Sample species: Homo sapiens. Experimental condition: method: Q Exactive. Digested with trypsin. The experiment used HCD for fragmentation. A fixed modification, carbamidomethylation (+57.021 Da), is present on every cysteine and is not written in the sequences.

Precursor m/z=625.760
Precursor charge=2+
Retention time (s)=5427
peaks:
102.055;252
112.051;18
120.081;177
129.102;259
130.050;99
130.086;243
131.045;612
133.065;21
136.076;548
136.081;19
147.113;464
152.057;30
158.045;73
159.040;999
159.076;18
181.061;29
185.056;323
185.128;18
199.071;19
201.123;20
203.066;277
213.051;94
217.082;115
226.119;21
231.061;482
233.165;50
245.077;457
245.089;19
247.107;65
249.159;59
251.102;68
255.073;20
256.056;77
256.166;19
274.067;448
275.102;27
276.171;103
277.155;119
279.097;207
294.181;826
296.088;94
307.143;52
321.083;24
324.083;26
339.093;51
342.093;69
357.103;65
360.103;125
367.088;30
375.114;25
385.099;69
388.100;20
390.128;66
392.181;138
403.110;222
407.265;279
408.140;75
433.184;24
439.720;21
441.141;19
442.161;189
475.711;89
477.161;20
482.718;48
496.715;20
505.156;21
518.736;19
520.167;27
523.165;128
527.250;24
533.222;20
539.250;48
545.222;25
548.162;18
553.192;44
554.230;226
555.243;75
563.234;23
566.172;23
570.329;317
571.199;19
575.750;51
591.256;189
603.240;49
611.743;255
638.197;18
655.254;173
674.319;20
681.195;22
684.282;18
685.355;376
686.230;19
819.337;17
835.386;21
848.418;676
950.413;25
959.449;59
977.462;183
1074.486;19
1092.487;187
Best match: (carb)-DDEYDYLFK
Probability: 90%
Mods: carbamylation on the N-terminus
Formula: C57H75N11O21
Intensity explained: 70%
Observed mass: 1249.505 Da
Stretches of unproven order: none
Fragment ions: 102.055: E immonium; 120.081: F immonium; 129.102: y1-H2O; 130.086: y1-NH3; 131.045: a1; 136.076: Y immonium; 147.113: y1; 159.040: b1; 217.082: int. DE-CO; 245.077: int. DE; 251.102: int. YD-CO; 256.056: b2-H2O; 274.067: b2; 276.171: y2-H2O; 277.155: y2-NH3; 279.097: int. YD; 294.181: y2; 375.114: a3; 385.099: b3-H2O; 390.128: int. DEY-H2O; 392.181: int. DYL; 403.110: b3; 407.265: y3; 408.140: int. DEY; 442.161: int. YDY; 523.165: int. DEYD; 539.250: int. DYLF; 548.162: b4-H2O; 555.243: int. YDYL; 566.172: b4; 570.329: y4; 571.199: int. EYDY; 681.195: b5; 685.355: y5; 848.418: y6; 959.449: y7-H2O; 977.462: y7; 1074.486: y8-H2O; 1092.487: y8